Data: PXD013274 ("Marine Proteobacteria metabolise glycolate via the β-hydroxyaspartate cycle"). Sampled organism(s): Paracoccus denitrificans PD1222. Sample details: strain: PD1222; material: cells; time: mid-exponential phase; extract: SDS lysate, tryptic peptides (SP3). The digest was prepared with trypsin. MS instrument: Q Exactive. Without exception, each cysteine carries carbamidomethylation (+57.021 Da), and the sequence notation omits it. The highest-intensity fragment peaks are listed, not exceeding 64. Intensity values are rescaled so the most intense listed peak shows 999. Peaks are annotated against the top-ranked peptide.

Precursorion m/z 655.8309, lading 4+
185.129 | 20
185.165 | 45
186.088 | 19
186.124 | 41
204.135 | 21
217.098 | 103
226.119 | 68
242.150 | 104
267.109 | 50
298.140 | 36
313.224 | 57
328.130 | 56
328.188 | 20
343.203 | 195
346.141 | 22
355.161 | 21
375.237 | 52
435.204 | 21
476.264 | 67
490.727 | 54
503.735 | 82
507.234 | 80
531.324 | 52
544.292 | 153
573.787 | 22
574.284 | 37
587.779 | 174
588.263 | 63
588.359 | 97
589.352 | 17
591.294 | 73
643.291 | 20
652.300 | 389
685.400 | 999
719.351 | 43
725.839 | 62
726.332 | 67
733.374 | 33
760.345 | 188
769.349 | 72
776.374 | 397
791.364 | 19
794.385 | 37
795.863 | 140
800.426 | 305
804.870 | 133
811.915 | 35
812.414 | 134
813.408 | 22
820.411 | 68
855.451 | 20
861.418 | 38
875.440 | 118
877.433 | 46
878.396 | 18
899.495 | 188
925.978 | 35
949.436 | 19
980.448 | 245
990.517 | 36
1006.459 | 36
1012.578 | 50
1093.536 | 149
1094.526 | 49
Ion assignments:
m/z 185.129: internal AL
m/z 226.119: internal AGP
m/z 267.109: b2
m/z 298.140: internal PAE
m/z 328.188: internal LVD
m/z 343.203: y7++
m/z 355.161: internal PGEA
m/z 375.237: y3
m/z 435.204: b13+++
m/z 503.735: b10++
m/z 531.324: y5
m/z 587.779: b12++
m/z 643.291: b13-H2O++
m/z 652.300: b13++
m/z 685.400: y7
m/z 725.839: b14++
m/z 760.345: b15-H2O++
m/z 769.349: b15++
m/z 795.863: b16-H2O++
m/z 800.426: y8
m/z 804.870: b16++
m/z 861.418: b17++
m/z 878.396: b8
m/z 899.495: y9
m/z 949.436: b9
m/z 1006.459: b10
m/z 1012.578: y10
ID: HEKPGEAEAGPAEFSALVDPGGVSLR (confidence 99%)
Formula: C114H178N32O39; Calculated monoisotopic mass: 2619.2929 Da; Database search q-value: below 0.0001; Source protein: OmpA/MotB domain protein (Pden_0626, A1AZP4); Protein's organism: Paracoccus denitrificans; Order taken from the database: H1-E2, K3-E8, P11-A12, P20-G21, G22-V23, S24-R26
Probably mixed in: YRPETFADLVGQDAMVR, charge 3, m/z 656.66; its peaks: y4 476.264, y5 591.294, y6 719.351, y7 776.374, b6 794.385, y8 875.440, b8 980.448, b9 1093.536